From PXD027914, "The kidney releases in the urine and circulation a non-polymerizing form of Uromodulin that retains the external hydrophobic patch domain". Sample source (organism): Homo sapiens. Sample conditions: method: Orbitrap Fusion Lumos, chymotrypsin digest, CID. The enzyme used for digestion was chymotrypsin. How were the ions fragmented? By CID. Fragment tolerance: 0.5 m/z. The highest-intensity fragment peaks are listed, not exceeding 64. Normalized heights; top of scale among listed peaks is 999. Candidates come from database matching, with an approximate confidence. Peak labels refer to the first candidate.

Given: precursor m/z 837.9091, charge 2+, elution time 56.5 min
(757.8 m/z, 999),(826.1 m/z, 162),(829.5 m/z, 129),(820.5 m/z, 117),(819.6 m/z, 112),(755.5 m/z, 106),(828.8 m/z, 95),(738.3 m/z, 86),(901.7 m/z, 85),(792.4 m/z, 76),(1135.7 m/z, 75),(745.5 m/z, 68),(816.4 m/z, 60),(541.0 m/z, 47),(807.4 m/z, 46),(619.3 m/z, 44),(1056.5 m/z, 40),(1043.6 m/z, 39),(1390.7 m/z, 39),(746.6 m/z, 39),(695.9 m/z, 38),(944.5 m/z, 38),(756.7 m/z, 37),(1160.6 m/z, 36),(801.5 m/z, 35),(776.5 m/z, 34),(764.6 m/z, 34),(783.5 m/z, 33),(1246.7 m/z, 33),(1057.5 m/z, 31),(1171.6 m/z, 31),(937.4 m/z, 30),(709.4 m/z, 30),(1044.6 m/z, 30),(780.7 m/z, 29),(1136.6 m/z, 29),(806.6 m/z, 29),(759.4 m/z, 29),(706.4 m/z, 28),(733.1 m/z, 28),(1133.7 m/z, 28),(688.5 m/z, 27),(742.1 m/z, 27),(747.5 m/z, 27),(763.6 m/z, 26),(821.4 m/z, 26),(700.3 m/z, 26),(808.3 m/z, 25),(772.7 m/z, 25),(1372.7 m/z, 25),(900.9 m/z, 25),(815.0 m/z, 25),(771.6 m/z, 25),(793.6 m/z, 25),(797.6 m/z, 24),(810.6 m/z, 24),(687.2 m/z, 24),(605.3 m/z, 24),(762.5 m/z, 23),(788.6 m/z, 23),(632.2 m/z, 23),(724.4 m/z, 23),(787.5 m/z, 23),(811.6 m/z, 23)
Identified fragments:
* 632.2 = y5
* 816.4 = y7
* 944.5 = y8
* 1160.6 = y10
* 1390.7 = y12
* 1043.6 = b10
* 1171.6 = b11
* 755.5 = b14^2
* 1056.5 = y9-NH3
* 828.8 = parent-H2O^2
* 1044.6 = b10 iso1
* 1057.5 = y9-NH3 iso1
First choice: NAVTESEKALQSNHF (very strong)
Chemical formula: C71H111N21O26 | Bonds covered: 7 of 14 | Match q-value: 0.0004